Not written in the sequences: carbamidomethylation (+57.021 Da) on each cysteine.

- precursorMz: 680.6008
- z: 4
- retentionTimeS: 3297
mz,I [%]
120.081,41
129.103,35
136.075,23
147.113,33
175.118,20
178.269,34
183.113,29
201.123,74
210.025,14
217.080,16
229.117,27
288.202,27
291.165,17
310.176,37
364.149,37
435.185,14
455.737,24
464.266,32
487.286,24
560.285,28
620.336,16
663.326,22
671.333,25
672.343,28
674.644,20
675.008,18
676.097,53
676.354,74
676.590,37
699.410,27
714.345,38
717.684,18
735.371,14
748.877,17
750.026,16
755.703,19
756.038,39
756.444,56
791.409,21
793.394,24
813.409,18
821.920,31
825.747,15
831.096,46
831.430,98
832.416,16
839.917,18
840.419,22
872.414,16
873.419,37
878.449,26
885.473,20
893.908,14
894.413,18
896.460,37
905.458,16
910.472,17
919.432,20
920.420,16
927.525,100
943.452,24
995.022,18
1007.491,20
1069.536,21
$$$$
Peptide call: EVLLNHKNEFSGRGDIPVFQEYK
Confidence: almost certain
Other candidates: none found
PTMs: none
Molecular formula: C123H187N33O37
Theoretical neutral mass: 2718.3766 Da
Intensity explained: 53%
Cleavages seen: 14 of 22
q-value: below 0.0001
Source protein: Cytochrome P450 2E1 (Cyp2e1, Q05421)
Species: Mus musculus
Residues the ladder does not order: E1-V2, N8-E9, F10-G12, R13-G14, D15-I16, F19-E21
Matched peaks:
m/z 120.081: immonium F
m/z 129.103: y1-H2O
m/z 136.075: immonium Y
m/z 147.113: y1
m/z 201.123: a2
m/z 229.117: b2
m/z 310.176: y2
m/z 364.149: int(EFS)
m/z 455.737: y7++
m/z 676.097: parent-H2O++++
m/z 676.354: y11++
m/z 714.345: y5
m/z 717.684: y18+++
m/z 755.703: y19+++
m/z 756.038: y19+++ isotope
m/z 791.409: b14++
m/z 793.394: y20+++
m/z 813.409: y6
m/z 821.920: y14++
m/z 831.096: y21+++
m/z 831.430: y21+++ isotope
m/z 839.917: b15-H2O++
m/z 840.419: b15-NH3++
m/z 896.460: b16-H2O++
m/z 905.458: b16++
m/z 910.472: y7
m/z 943.452: y16++
m/z 995.022: b18-NH3++
m/z 1007.491: y17++

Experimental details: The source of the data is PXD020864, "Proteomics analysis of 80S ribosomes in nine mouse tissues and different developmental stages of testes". Biological source: Mus musculus. Sample conditions: material: kidney; time: adult; extract: 80S ribosome (monosome) proteins. Proteins were digested with trypsin. For these measurements the instrument was Orbitrap Fusion Lumos and fragmentation was done by HCD.